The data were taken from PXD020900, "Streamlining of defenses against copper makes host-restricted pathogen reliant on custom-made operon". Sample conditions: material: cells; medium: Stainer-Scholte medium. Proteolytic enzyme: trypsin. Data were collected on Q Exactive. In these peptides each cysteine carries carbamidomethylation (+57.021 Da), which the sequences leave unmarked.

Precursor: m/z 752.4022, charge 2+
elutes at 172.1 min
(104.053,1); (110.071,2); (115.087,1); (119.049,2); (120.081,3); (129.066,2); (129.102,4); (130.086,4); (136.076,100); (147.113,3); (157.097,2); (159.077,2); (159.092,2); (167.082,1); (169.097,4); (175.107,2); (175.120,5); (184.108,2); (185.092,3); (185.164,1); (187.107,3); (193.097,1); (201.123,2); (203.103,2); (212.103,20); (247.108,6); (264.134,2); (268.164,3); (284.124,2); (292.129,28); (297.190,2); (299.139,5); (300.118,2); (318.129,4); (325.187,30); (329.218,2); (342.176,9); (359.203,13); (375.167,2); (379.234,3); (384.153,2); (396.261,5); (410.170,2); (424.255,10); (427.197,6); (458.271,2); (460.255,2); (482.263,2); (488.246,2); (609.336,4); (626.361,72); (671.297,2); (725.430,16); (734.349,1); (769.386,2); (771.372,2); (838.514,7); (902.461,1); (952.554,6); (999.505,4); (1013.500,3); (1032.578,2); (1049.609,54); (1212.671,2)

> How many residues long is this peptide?
14 residues in total.

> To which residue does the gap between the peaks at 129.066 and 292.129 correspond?
The difference is 163.063, which corresponds to tyrosine (Y), residue mass 163.063.

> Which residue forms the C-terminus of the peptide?
R = arginine.

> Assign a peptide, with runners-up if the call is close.
* AGYYPNLVPAVPSR, 99%

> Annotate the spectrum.
b2 (129.066); imm(Y) (136.076); internal PS-28 (157.097); internal PS-18 (167.082); internal PA (169.097); y1 (175.120); internal PN-28 (184.108); internal PS (185.092); internal PN (212.103); a3 (264.134); internal VPA (268.164); b3 (292.129); internal PNL (325.187); y3-17 (342.176); y3 (359.203); internal YPN (375.167); internal GYY (384.153); internal PNLV (424.255); y4 (458.271); y6-17 (609.336); y6 (626.361); y7 (725.430); y8 (838.514); y9 (952.554); y10-17 (1032.578); y10 (1049.609); y11 (1212.671)

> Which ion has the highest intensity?
m/z: 136.076 | Ion: imm(Y) | Description: the immonium ion of tyrosine

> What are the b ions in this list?
b2 and b3.

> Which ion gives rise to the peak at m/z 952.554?
The peak at m/z 952.554 comes from y9, that is, the last 9 residues (NLVPAVPSR), charge 1+.